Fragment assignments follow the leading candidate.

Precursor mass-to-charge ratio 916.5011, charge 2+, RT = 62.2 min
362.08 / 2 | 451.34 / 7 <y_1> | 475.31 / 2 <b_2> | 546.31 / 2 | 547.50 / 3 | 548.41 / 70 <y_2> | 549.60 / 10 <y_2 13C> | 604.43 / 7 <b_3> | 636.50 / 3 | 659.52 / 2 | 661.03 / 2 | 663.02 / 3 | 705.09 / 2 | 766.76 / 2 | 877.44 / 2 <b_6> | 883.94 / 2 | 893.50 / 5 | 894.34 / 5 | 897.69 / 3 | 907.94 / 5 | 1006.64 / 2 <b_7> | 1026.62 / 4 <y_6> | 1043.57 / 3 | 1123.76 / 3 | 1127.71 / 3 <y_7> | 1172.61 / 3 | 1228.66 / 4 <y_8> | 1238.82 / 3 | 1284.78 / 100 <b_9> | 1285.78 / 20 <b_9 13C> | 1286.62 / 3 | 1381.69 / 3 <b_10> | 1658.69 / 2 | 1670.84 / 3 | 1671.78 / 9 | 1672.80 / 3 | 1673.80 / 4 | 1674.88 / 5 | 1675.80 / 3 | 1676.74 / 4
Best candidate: [TMTpro]-GLETTAT[Formyl]YDPK[TMTpro] (confidence 90%)
Mods: a TMTpro tag on the N-terminus, formylation on T7 and a TMTpro tag on K11
Mass error: +0.9 ppm
Explained intensity: 72%
Cleavages seen: 8 of 10
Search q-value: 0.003
Measured neutral mass: 1830.988 Da

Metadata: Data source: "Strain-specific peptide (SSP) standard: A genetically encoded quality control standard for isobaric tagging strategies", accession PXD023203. The sample analysed here came from Mus musculus. For digestion, trypsin was used. Instrument: Orbitrap Eclipse, CID. Low-resolution MS/MS; allow 0.5 m/z on fragment masses.